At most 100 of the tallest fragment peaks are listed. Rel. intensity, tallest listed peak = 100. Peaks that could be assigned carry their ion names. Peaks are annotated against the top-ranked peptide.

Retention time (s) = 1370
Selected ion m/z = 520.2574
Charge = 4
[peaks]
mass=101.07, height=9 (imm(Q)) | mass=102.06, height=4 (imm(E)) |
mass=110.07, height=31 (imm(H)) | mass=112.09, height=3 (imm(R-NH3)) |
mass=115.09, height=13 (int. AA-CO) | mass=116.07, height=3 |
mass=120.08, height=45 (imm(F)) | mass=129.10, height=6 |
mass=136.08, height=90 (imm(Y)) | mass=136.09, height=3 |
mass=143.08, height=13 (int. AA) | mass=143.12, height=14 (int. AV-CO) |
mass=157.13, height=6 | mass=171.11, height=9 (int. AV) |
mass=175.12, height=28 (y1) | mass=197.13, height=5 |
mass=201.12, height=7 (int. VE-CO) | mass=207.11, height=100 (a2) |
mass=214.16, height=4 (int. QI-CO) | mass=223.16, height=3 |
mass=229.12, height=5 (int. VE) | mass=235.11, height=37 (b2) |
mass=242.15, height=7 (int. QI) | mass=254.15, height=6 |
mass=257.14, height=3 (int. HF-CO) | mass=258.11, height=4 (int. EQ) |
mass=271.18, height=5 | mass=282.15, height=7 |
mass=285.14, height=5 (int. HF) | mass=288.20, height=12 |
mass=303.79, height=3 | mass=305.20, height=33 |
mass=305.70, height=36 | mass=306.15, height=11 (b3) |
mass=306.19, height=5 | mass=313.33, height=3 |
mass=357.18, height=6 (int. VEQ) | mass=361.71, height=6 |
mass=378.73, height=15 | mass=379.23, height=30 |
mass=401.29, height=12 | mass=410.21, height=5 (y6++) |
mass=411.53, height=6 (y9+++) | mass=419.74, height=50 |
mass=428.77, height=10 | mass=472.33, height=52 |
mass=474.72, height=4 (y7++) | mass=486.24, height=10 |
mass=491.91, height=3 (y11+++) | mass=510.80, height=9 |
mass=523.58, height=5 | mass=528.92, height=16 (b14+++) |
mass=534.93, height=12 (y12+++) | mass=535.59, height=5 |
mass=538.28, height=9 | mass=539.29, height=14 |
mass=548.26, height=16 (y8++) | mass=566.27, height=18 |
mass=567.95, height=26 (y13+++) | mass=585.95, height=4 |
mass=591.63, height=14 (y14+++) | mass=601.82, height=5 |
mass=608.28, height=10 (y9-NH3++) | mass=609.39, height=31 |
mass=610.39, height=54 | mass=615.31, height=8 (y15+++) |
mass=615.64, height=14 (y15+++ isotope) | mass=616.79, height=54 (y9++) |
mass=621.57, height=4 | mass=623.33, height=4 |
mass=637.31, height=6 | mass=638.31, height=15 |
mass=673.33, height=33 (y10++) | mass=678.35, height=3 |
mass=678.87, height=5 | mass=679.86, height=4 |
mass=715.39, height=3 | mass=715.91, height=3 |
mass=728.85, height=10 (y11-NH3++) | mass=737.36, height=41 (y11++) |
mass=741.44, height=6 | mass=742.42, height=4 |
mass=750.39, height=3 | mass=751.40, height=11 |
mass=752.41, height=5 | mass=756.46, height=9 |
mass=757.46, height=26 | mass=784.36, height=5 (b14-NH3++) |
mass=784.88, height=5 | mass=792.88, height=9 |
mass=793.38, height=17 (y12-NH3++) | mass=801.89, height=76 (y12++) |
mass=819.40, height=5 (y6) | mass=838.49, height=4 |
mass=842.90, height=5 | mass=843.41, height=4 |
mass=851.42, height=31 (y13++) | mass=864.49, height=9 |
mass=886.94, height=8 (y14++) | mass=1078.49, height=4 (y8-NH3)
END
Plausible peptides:
- AYAAVEQIHFEGMHYRR: confident
Monoisotopic mass: 2076.9952 Da
Share of listed intensity explained: 58%
Backbone bonds with an ion: 12 of 16
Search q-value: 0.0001
From protein: Phosphoribosylamine--glycine ligase (purD, A0A1M6IV04)
Precursor neutral mass: 2077.000 Da

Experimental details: The analysed material came from Desulfofundulus sp. TPOSR. Experimental condition: strain: TPOSR (DSM 110707); genome: GCF_011393055.1; material: cells; treatment: lactate (20 mM) as electron donor; time: mid-exponential phase. The protease here was trypsin. Instrument and fragmentation method: Orbitrap Exploris 480, HCD.